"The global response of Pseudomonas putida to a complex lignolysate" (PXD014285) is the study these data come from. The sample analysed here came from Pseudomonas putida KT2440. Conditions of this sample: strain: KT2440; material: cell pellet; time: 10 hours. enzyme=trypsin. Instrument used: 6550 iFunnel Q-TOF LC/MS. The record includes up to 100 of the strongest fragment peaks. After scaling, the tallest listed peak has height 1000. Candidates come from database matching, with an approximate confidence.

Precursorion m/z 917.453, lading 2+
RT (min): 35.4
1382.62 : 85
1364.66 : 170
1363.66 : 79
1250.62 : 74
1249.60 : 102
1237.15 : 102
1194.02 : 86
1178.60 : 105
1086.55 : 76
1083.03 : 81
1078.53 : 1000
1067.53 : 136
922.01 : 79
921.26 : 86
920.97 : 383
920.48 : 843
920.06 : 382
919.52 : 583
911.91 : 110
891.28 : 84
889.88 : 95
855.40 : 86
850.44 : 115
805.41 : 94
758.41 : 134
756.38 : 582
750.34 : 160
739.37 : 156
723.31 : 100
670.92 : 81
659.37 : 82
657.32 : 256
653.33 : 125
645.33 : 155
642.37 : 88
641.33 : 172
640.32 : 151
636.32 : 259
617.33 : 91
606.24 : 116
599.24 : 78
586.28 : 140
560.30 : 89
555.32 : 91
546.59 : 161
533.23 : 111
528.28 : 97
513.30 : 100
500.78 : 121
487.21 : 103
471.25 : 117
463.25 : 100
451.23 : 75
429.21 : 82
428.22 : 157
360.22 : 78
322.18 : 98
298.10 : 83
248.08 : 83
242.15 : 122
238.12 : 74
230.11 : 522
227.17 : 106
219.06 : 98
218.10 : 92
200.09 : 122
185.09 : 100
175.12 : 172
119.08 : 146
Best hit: TQLQDAVPMTLGQEFR - very high
Modified residues: none; Formula: C79H128N22O26S; Calculated mass: 1832.9091 Da; Share of listed intensity explained: 26%; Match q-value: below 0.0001; Source protein: Aspartate ammonia-lyase (aspA, Q88C45); Location: 195-210; Organism: Pseudomonas putida
Fragment annotation: 175.12 is y1; 322.18 is y2; 429.21 is internal VPMT; 451.23 is y3; 471.25 is b4; 586.28 is b5; 657.32 is b6; 739.37 is b7-NH3; 756.38 is b7; 850.44 is y7; 1078.53 is y9; 1363.66 is y12